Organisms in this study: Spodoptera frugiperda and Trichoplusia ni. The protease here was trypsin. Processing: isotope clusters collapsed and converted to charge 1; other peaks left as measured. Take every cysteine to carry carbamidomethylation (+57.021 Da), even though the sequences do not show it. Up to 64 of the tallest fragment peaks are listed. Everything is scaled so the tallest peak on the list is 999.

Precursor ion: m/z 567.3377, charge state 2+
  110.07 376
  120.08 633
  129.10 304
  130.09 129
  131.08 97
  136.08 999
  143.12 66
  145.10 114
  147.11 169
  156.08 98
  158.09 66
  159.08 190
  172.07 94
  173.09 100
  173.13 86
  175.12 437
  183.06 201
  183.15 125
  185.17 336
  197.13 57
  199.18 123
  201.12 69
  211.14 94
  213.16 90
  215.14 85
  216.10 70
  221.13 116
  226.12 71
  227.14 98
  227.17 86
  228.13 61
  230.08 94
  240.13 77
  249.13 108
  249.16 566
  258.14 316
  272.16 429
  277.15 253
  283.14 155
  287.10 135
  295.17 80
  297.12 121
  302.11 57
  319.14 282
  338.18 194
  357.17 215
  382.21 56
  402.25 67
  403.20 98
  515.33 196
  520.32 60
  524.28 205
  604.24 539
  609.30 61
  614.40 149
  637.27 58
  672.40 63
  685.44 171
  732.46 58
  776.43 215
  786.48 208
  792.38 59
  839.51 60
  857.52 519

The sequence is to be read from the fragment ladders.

Converting the precursor at m/z 567.3377 (2+) to neutral mass gives 1132.661 Da.

Reading the y ions from the C-terminus, with water plus a proton (19.018) as the start:
y1 175.12: +156.10 = R
y3 402.25: +227.13 = possibly A + R, or L/I + N, or Q + V
y4 515.33: +113.08 = L/I
y5 614.40: +99.07 = V
y6 685.44: +71.04 = A
y7 786.48: +101.04 = T
y8 857.52: +71.04 = A
How far from the last y ion to MH+? 276.15 = possibly L/I + Y

The steps fix [276.15]ATAVL[227.13]R, where a mass stands for residues that they leave open. L stands for leucine or isoleucine, which have the same mass.

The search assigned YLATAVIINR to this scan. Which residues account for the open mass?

Gap 276.15 -> YL (276.147)
Gap 227.13 -> IN (227.127)
Total: 1132.660 Da calculated, 1132.661 Da from the precursor.

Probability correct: 0.99
Assigned peaks:
  136.08 immonium Y
  158.09 y1-NH3
  175.12 y1
  249.16 a2
  272.16 internal TAV
  277.15 b2
  402.25 y3
  515.33 y4
  614.40 y5
  685.44 y6
  786.48 y7
  839.51 y8-H2O
  857.52 y8